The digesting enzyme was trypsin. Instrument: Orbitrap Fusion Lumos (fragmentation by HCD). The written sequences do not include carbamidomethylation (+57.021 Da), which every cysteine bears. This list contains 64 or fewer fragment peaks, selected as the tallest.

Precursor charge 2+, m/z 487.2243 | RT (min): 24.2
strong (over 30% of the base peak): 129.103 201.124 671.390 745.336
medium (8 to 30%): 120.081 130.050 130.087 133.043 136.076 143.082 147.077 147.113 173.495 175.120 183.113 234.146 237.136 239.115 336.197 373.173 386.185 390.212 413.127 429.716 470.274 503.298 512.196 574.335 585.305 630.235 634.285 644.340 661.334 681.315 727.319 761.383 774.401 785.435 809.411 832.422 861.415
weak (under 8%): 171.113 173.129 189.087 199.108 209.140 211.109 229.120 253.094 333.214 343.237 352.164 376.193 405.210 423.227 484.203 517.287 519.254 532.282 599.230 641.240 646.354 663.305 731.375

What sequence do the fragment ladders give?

Precursor: m/z 487.2243; charge: 2+; neutral mass: 972.434 Da.

y ladder, read from the C-terminal end, beginning with water plus a proton (19.018):
y1 147.113: +128.095 = K
y2 234.146: +87.033 = S
y3 333.214: +99.068 = V
y4 470.274: +137.060 = H
y5 585.305: +115.031 = D
y6 745.336: +160.031 = C(+57.02)
Whole peptide (MH+) minus the last y ion: 228.11 = a gap (could be D + L/I, or E + V, or M + P, or N + N, in either order)

The b ions, taken from the N-terminus, build up from a proton (1.007):
b2 229.120: +228.113 = a gap (could be D + L/I, or E + V, or M + P, in either order)
b ion 641.240: +412.120 = unidentified residues
Going from the last b ion to the whole peptide (MH+ minus water): 314.19 = a gap (could be K + W, in either order)

From these steps alone: [228.113]CDHVSK.

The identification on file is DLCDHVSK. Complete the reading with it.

228.113 = DL (calculated 228.111)
The peptide's calculated mass is 972.433 Da.

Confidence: very strong
Peak annotations:
m/z 147.11: y1
m/z 234.15: y2
m/z 333.21: y3
m/z 470.27: y4
m/z 585.31: y5
m/z 745.34: y6
m/z 373.17: y6++
m/z 429.72: y7++
m/z 229.12: b2
m/z 641.24: b5
m/z 129.10: y1-H2O
m/z 130.09: y1-NH3
m/z 727.32: y6-H2O
m/z 211.11: b2-H2O
m/z 201.12: a2
m/z 352.16: internal-DHV
m/z 413.13: internal-CDH
m/z 512.20: internal-CDHV
m/z 133.04: imm. C(cam)